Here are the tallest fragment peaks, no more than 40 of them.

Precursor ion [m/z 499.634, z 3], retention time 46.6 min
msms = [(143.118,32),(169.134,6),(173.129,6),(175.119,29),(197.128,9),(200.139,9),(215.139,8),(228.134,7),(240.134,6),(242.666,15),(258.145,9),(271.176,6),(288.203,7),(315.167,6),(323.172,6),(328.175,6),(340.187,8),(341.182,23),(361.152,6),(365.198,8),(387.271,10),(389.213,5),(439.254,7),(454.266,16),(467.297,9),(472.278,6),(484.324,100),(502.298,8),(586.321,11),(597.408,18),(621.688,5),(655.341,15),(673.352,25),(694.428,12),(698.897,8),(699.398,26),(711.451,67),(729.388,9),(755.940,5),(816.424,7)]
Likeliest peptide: [Carbamidomethyl]-ISTLNSLNLPVLR
Certainty: 75%
Annotation: 143.118 = a1, 169.134 = PV-CO internal, 175.119 = y1, 197.128 = PV internal, 200.139 = LN-CO internal, 215.139 = TL internal, 228.134 = LN internal, 240.134 = b2-H2O, 242.666 = y4²⁺, 258.145 = b2, 271.176 = y2-NH3, 288.203 = y2, 315.167 = LNS internal, 341.182 = b3-H2O, 387.271 = y3, 454.266 = b4-H2O, 467.297 = y4-NH3, 472.278 = b4, 484.324 = y4, 586.321 = b5, 597.408 = y5, 655.341 = b6-H2O, 673.352 = b6, 694.428 = y6-NH3, 711.451 = y6

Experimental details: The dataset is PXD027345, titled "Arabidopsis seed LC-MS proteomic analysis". The sample was prepared from Arabidopsis thaliana. Conditions of this sample: strain: Columbia-0; material: germinating seeds; genotype: wild type; extract: total protein, chloroform/methanol precipitation, tryptic digest. Proteolytic enzyme: trypsin. Fragmentation: HCD; instrument: Q Exactive HF.